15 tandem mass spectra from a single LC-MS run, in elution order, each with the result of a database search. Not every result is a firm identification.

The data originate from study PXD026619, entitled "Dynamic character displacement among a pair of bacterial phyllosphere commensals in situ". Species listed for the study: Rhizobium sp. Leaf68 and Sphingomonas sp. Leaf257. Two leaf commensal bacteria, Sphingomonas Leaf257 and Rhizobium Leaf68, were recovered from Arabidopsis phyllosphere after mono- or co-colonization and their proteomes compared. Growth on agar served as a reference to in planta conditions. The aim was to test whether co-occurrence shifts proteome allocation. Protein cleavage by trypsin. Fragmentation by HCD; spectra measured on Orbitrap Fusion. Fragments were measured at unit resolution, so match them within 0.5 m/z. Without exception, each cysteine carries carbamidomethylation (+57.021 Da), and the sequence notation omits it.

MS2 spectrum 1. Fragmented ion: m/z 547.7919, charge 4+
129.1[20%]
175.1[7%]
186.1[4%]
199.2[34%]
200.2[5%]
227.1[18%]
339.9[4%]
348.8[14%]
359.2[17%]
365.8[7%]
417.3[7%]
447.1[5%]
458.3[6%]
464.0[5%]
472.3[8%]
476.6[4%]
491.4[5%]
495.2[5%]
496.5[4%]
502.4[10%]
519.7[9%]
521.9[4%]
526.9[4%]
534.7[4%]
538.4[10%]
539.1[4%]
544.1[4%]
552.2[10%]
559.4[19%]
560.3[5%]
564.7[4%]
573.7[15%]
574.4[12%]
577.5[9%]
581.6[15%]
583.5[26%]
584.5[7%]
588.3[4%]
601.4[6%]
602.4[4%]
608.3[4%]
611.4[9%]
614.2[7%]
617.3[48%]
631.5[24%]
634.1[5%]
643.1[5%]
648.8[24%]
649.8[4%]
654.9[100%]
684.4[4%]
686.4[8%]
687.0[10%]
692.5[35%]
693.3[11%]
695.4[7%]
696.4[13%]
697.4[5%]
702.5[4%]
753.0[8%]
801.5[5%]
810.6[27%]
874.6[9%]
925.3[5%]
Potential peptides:
1. ILLTKN(deam)DKDAGGQHHSIPSR | 98%
Modified residues: deamidation on N6
Matched peaks:
m/z 175.1: y1
m/z 359.2: y3
m/z 472.3: y4
m/z 559.4: y5
m/z 696.4: y6
m/z 348.8: y6^2
m/z 538.4: y10^2
m/z 573.7: y11^2
m/z 631.5: y12^2
m/z 695.4: y13^2
m/z 753.0: y14^2
m/z 502.4: y14^3
m/z 810.6: y15^2
m/z 874.6: y16^2
m/z 583.5: y16^3
m/z 617.3: y17^3
m/z 654.9: y18^3
m/z 692.5: y19^3
m/z 227.1: b2
m/z 684.4: b6
m/z 199.2: a2
m/z 560.3: y5+i
m/z 697.4: y6+i

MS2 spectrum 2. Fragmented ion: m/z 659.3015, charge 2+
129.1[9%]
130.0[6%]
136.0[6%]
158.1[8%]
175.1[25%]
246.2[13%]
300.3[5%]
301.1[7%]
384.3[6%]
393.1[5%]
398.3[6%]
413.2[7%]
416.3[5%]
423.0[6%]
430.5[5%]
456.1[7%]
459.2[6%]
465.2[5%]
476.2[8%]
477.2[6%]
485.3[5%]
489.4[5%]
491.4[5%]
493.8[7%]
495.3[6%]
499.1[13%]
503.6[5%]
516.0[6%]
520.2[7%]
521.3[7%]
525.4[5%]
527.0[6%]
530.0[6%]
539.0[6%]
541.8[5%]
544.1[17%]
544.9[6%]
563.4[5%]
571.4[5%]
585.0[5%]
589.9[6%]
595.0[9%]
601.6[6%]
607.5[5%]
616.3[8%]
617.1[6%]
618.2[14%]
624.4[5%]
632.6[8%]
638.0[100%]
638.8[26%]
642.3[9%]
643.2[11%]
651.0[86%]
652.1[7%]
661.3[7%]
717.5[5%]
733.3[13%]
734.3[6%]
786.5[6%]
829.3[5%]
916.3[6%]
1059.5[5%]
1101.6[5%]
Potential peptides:
1. (carb)-AQWRDEENAR | 70%
Matched peaks:
m/z 175.1: y1
m/z 246.2: y2
m/z 489.4: y4
m/z 618.2: y5
m/z 733.3: y6
m/z 829.3: b6
m/z 158.1: y1-NH3
m/z 734.3: y6+i

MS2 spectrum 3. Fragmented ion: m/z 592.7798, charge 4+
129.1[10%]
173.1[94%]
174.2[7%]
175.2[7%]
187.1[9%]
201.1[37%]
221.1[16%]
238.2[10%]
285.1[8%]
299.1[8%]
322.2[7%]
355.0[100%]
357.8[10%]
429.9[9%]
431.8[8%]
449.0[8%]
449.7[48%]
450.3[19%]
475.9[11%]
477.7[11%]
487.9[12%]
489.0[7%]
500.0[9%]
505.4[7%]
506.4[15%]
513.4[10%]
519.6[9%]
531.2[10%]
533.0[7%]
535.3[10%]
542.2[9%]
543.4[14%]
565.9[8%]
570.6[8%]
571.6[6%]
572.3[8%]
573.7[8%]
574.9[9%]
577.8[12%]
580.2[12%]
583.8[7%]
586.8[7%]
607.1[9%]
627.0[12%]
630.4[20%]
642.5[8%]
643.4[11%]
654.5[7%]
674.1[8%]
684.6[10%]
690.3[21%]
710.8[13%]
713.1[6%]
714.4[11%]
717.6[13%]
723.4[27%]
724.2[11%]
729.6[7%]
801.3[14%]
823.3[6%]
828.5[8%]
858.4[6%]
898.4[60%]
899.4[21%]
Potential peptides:
1. SIVSSRPN(deam)GEEQGQPSAHEMAR | 98%
Modified residues: deamidation on N8
Matched peaks:
m/z 506.4: y4
m/z 322.2: y5^2
m/z 714.4: y6
m/z 357.8: y6^2
m/z 801.3: y7
m/z 898.4: y8
m/z 449.7: y8^2
m/z 201.1: b2
m/z 630.4: b6
m/z 173.1: a2
m/z 643.4: y5 or b12^2

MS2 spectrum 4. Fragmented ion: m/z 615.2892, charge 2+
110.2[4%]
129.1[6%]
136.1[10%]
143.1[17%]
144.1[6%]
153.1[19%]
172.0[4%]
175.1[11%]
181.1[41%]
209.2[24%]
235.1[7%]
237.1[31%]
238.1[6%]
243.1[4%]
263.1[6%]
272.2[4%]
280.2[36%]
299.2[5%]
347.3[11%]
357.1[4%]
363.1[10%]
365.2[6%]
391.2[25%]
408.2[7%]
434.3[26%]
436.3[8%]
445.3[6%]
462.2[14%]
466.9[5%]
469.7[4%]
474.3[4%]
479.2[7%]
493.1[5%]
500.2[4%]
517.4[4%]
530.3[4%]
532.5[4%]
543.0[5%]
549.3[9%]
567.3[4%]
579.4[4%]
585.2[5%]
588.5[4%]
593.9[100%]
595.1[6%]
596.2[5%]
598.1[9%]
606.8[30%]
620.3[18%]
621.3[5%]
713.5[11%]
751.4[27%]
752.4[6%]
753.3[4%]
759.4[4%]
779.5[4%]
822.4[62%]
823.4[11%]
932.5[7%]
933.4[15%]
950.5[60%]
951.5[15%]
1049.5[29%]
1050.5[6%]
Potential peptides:
1. (carb)-HVQAMADATSR | 85%
Modified residues: carbamylation on the N-terminus
Matched peaks:
m/z 175.1: y1
m/z 363.1: y3
m/z 434.3: y4
m/z 549.3: y5
m/z 620.3: y6
m/z 751.4: y7
m/z 822.4: y8
m/z 950.5: y9
m/z 1049.5: y10
m/z 181.1: b1
m/z 280.2: b2
m/z 408.2: b3
m/z 479.2: b4
m/z 932.5: y9-H2O
m/z 933.4: y9-NH3
m/z 391.2: b3-NH3
m/z 462.2: b4-NH3
m/z 153.1: a1
m/z 110.2: imm H
m/z 621.3: y6+i
m/z 752.4: y7+i
m/z 823.4: y8+i
m/z 1050.5: y10+i

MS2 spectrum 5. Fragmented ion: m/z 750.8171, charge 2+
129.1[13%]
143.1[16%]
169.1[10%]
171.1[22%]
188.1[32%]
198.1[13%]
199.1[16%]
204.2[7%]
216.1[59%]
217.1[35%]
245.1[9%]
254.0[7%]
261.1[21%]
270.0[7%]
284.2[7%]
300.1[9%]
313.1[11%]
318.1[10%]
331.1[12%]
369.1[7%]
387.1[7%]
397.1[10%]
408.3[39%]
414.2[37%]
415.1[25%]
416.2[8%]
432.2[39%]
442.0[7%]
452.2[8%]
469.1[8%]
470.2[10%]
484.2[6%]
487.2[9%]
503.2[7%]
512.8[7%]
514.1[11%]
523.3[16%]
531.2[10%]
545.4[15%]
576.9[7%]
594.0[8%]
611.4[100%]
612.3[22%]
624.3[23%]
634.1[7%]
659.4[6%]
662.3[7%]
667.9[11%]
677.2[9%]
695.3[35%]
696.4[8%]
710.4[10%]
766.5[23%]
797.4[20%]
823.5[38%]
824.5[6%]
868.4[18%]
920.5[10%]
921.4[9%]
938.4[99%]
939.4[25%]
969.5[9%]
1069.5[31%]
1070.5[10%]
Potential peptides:
1. NTDTMN(deam)GAATDFGGK | 98%
Modified residues: deamidation on N6
Matched peaks:
m/z 204.2: y2
m/z 261.1: y3
m/z 408.3: y4
m/z 523.3: y5
m/z 624.3: y6
m/z 695.3: y7
m/z 766.5: y8
m/z 823.5: y9
m/z 938.4: y10
m/z 1069.5: y11
m/z 216.1: b2
m/z 331.1: b3
m/z 432.2: b4
m/z 129.1: y1-H2O
m/z 920.5: y10-H2O
m/z 576.9: y12-H2O^2
m/z 198.1: b2-H2O
m/z 199.1: b2-NH3
m/z 313.1: b3-H2O
m/z 414.2: b4-H2O
m/z 188.1: a2
m/z 696.4: y7+i
m/z 824.5: y9+i
m/z 939.4: y10+i
m/z 1070.5: y11+i

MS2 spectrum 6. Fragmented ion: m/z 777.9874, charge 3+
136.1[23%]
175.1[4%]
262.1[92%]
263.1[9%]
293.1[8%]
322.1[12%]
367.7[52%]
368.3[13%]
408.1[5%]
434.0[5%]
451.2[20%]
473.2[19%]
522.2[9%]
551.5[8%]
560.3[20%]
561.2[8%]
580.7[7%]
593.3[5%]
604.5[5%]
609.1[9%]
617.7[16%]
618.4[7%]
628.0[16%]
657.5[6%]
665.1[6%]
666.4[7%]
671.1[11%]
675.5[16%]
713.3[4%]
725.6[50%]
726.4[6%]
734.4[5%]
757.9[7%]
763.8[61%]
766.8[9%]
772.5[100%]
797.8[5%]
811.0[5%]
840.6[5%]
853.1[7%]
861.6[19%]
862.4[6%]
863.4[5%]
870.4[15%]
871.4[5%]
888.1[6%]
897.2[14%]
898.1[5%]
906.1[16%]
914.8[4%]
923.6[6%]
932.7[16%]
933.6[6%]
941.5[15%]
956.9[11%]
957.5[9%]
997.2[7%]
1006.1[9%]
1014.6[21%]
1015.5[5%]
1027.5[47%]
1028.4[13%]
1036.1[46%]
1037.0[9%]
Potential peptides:
1. (carb)-DYEAAGAFDDDRNDSRNDSR | 75%
Matched peaks:
m/z 175.1: y1
m/z 262.1: y2
m/z 734.4: y6
m/z 367.7: y6^2
m/z 560.3: y9^2
m/z 617.7: y10^2
m/z 675.5: y11^2
m/z 870.4: y15^2
m/z 906.1: y16^2
m/z 941.5: y17^2
m/z 628.0: y17^3
m/z 1006.1: y18^2
m/z 671.1: y18^3
m/z 725.6: y19^3
m/z 322.1: b2
m/z 451.2: b3
m/z 522.2: b4
m/z 593.3: b5
m/z 1036.1: b18^2
m/z 473.2: y4-H2O
m/z 861.6: y15-H2O^2
m/z 136.1: imm Y

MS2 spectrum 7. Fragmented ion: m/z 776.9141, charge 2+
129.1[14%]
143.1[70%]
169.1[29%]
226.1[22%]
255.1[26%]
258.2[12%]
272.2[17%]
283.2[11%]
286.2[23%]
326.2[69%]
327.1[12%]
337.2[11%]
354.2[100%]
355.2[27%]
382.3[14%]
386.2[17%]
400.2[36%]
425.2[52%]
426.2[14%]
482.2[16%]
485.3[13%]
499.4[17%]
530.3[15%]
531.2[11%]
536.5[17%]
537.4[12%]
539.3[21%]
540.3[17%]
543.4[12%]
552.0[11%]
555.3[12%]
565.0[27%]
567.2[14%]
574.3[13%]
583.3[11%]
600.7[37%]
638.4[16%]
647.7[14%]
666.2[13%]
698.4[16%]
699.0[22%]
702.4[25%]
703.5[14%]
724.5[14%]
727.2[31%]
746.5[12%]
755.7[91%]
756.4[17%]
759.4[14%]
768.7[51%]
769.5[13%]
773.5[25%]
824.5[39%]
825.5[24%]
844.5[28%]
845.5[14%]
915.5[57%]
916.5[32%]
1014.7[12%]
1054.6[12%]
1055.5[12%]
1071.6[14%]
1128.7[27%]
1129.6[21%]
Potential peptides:
1. (carb)-GGPVAGGVAAAGDRLNK | 90%
Modified residues: carbamylation on the N-terminus
Matched peaks:
m/z 530.3: y4
m/z 702.4: y6
m/z 773.5: y7
m/z 844.5: y8
m/z 915.5: y9
m/z 1014.7: y10
m/z 1071.6: y11
m/z 536.5: y11^2
m/z 1128.7: y12
m/z 565.0: y12^2
m/z 600.7: y13^2
m/z 727.2: y16^2
m/z 255.1: b3
m/z 354.2: b4
m/z 425.2: b5
m/z 482.2: b6
m/z 539.3: b7
m/z 638.4: b8
m/z 129.1: y1-H2O
m/z 756.4: y7-NH3
m/z 1054.6: y11-NH3
m/z 326.2: a4
m/z 355.2: b4+i
m/z 426.2: b5+i
m/z 703.5: y6+i
m/z 845.5: y8+i
m/z 916.5: y9+i
m/z 1129.6: y12+i

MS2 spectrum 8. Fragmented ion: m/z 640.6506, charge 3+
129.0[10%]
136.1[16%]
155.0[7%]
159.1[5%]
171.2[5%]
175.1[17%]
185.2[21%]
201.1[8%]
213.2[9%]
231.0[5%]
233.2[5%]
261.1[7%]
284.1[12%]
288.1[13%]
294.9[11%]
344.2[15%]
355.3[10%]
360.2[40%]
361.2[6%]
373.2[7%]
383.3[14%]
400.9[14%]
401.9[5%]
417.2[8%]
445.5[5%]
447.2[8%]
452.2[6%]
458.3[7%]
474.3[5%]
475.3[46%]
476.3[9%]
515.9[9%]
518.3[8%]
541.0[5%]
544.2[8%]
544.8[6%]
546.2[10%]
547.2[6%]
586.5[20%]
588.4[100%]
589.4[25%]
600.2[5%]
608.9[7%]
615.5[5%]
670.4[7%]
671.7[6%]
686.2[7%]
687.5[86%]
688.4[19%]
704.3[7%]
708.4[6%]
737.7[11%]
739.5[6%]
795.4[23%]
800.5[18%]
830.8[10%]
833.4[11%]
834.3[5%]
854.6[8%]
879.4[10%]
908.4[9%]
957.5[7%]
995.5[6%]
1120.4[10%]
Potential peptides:
1. YPGEVSAEGN(deam)DIVIDGKR | 98%
Modified residues: deamidation on N10
Matched peaks:
m/z 175.1: y1
m/z 360.2: y3
m/z 475.3: y4
m/z 588.4: y5
m/z 294.9: y5^2
m/z 687.5: y6
m/z 800.5: y7
m/z 400.9: y7^2
m/z 515.9: y9^2
m/z 544.2: y10^2
m/z 737.7: y14^2
m/z 830.8: y16^2
m/z 879.4: y17^2
m/z 586.5: y17^3
m/z 261.1: b2
m/z 447.2: b4
m/z 546.2: b5
m/z 704.3: b7
m/z 833.4: b8
m/z 1120.4: b11
m/z 670.4: y6-NH3
m/z 686.2: b7-H2O
m/z 344.2: y6^2 or y9^3
m/z 136.1: imm Y
m/z 361.2: y3+i
m/z 476.3: y4+i
m/z 589.4: y5+i
m/z 688.4: y6+i
m/z 834.3: b8+i

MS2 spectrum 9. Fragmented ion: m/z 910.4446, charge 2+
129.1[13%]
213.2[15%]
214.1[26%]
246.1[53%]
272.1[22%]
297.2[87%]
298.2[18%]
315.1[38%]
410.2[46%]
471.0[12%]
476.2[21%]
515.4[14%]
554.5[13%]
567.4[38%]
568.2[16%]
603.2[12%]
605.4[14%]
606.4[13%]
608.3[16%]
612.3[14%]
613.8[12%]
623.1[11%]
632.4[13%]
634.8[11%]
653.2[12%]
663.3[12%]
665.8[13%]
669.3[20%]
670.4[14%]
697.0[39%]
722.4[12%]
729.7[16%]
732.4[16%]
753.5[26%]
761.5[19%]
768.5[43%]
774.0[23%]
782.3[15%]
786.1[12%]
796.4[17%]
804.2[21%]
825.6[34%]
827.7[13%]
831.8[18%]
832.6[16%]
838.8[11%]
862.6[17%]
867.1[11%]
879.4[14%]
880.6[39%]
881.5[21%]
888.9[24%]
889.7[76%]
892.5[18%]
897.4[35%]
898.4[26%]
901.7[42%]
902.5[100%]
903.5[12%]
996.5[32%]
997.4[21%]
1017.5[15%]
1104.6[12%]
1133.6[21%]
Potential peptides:
1. (carb)-GITISTAHVEYETEAR | 85%
Modified residues: carbamylation on the N-terminus
Matched peaks:
m/z 246.1: y2
m/z 476.2: y4
m/z 605.4: y5
m/z 768.5: y6
m/z 897.4: y7
m/z 996.5: y8
m/z 1133.6: y9
m/z 567.4: y9^2
m/z 697.0: y12^2
m/z 753.5: y13^2
m/z 214.1: b2
m/z 315.1: b3
m/z 515.4: b5
m/z 879.4: y7-H2O
m/z 297.2: b3-H2O
m/z 410.2: b4-H2O
m/z 669.3: b7-H2O
m/z 796.4: a8
m/z 901.7: p-H2O^2
m/z 997.4: y8+i

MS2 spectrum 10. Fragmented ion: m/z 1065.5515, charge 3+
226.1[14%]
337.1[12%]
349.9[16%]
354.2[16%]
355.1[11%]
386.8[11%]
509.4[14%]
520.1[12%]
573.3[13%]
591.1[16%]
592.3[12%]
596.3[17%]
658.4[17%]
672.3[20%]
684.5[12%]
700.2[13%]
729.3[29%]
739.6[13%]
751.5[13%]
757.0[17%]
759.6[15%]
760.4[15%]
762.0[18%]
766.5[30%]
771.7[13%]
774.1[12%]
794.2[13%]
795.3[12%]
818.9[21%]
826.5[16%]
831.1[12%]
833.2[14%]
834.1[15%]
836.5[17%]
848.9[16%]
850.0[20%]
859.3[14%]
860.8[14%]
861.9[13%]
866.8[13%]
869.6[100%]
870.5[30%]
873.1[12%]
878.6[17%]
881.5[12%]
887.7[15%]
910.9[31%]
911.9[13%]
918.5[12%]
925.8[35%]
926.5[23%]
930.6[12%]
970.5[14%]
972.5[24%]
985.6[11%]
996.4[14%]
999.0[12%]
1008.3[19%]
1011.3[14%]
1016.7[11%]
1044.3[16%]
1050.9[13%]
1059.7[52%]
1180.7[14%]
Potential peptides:
1. YGENPHQVAALYLPQKGGQGIAQAEQLQGK via the M+1 peak | 40%
Matched peaks:
m/z 573.3: y5
m/z 972.5: y9
m/z 757.0: y15^2
m/z 869.6: y17^2
m/z 910.9: y26^3
m/z 826.5: b7
m/z 996.4: b9
m/z 1180.7: b11
m/z 591.1: b11^2
m/z 349.9: b6^2 or b3
m/z 672.3: b12^2 or y19^3
m/z 1059.7: p-H2O^3

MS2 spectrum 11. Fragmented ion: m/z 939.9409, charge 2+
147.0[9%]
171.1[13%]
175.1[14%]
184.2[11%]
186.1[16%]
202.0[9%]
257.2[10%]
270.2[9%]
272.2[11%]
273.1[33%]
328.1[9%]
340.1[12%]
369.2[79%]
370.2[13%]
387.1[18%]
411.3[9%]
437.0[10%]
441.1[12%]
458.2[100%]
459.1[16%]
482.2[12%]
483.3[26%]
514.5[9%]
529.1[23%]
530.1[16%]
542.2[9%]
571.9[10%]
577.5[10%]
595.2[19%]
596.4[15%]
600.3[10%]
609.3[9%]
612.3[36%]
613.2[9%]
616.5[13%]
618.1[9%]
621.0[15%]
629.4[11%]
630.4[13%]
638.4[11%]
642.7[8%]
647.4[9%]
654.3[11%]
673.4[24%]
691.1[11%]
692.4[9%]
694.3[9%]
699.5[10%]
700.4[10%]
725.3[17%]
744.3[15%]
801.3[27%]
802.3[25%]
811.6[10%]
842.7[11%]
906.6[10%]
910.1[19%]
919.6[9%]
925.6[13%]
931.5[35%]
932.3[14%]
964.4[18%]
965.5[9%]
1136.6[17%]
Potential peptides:
1. (carb)-SAANAATLGDYGNFNPPR | 90%
Modified residues: carbamylation on the N-terminus
Matched peaks:
m/z 175.1: y1
m/z 272.2: y2
m/z 369.2: y3
m/z 483.3: y4
m/z 744.3: y6
m/z 801.3: y7
m/z 964.4: y8
m/z 1136.6: y10
m/z 202.0: b2
m/z 273.1: b3
m/z 387.1: b4
m/z 458.2: b5
m/z 529.1: b6
m/z 441.1: b5-NH3
m/z 725.3: b8-H2O
m/z 612.3: b7-H2O or y5-H2O
m/z 630.4: y5 or b7
m/z 459.1: b5+i
m/z 965.5: y8+i

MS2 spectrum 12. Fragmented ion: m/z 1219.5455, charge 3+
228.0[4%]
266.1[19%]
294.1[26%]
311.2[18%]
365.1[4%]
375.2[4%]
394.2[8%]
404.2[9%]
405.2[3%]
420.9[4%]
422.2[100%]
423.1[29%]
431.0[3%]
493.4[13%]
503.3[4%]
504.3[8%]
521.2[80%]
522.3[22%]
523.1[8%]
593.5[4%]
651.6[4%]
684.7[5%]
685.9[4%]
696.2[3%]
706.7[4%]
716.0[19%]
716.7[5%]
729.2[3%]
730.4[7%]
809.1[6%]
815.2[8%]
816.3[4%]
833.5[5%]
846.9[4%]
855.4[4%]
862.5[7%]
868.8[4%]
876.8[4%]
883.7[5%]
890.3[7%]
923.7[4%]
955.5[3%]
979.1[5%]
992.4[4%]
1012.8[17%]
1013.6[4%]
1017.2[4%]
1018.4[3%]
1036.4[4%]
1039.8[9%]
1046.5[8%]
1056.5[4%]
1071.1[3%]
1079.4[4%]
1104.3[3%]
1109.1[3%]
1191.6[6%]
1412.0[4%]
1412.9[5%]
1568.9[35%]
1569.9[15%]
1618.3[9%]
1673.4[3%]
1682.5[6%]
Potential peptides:
1. (carb)-GGHQVPSQGPGDDGWDEEGYDESQRAEILEVTR | 30%
Matched peaks:
m/z 375.2: y3
m/z 730.4: y6
m/z 716.0: y12^2
m/z 1012.8: y17^2
m/z 1191.6: y20^2
m/z 1056.5: b20^2

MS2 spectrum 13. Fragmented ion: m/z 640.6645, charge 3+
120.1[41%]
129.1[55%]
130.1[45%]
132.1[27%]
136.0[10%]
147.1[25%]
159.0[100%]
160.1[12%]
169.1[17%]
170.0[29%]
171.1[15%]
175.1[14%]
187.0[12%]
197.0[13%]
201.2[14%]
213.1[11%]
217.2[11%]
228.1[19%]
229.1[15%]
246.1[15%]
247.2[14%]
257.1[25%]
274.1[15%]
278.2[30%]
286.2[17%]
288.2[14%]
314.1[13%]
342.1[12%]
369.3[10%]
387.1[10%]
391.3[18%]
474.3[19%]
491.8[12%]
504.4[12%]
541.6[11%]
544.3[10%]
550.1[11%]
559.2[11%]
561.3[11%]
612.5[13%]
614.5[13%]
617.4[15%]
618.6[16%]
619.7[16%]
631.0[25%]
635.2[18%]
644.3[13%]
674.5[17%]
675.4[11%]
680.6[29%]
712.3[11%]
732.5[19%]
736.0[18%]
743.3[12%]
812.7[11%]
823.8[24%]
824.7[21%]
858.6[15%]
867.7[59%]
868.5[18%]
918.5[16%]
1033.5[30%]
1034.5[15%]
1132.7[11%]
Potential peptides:
1. WSGTEVKVN(deam)GEDLLIMK | 99%
Modified residues: deamidation on N9
Matched peaks:
m/z 147.1: y1
m/z 278.2: y2
m/z 391.3: y3
m/z 504.4: y4
m/z 617.4: y5
m/z 732.5: y6
m/z 918.5: y8
m/z 1033.5: y9
m/z 1132.7: y10
m/z 631.0: y11^2
m/z 680.6: y12^2
m/z 867.7: y16^2
m/z 274.1: b2
m/z 561.3: b5
m/z 129.1: y1-H2O
m/z 246.1: a2
m/z 159.0: imm W
m/z 1034.5: y9+i

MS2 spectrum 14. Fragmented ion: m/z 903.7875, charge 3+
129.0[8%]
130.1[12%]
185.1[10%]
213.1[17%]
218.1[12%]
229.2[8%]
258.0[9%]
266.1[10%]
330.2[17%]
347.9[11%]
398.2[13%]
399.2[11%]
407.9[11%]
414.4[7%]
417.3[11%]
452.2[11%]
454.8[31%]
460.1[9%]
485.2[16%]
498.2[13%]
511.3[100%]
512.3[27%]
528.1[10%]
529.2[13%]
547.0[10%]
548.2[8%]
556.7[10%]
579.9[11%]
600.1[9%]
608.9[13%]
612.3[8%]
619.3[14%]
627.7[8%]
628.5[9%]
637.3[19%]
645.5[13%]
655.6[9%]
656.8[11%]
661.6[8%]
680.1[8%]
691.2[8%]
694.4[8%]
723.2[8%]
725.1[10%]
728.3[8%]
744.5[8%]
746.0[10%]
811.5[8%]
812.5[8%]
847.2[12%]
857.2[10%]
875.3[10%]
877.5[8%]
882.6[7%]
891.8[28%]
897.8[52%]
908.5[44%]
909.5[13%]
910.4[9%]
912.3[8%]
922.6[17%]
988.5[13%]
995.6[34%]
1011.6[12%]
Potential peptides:
1. EAM(ox)AQAQELGLDLVEVSPNADPPVAK via the M+1 peak | 99%
Modified residues: oxidation on M3
Matched peaks:
m/z 218.1: y2
m/z 414.4: y4
m/z 511.3: y5
m/z 811.5: y8
m/z 908.5: y9
m/z 454.8: y9^2
m/z 995.6: y10
m/z 498.2: y10^2
m/z 612.3: y12^2
m/z 875.3: b8
m/z 988.5: b9
m/z 130.1: y1-NH3
m/z 529.2: b5-H2O
m/z 728.3: b7-H2O
m/z 897.8: p-H2O^3
m/z 512.3: y5+i
m/z 909.5: y9+i

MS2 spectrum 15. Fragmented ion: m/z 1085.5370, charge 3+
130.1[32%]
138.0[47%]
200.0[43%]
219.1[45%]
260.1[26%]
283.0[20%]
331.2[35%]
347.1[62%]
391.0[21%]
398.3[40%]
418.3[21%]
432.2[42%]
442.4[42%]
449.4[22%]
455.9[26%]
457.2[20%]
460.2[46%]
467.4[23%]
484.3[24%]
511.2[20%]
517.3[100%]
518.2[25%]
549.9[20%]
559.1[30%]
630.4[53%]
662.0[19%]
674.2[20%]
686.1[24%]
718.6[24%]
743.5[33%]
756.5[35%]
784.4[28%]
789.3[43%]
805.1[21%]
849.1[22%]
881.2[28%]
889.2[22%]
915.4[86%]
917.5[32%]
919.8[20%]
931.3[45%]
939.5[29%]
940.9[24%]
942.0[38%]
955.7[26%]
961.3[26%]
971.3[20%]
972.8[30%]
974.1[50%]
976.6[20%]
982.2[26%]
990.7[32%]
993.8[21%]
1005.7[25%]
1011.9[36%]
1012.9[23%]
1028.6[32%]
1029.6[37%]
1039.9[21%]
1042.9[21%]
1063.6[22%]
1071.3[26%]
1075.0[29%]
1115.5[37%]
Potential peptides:
1. AM(ox)QIAEEKQAVAQYGSSDSGASLGDILGEALK via the M+1 peak | 90%
Modified residues: oxidation on M2
Matched peaks:
m/z 260.1: y2
m/z 331.2: y3
m/z 517.3: y5
m/z 630.4: y6
m/z 743.5: y7
m/z 915.4: y9
m/z 1028.6: y10
m/z 1115.5: y11
m/z 219.1: b2
m/z 347.1: b3
m/z 789.3: b7
m/z 917.5: b8
m/z 460.2: b4 or y4
m/z 518.2: y5+i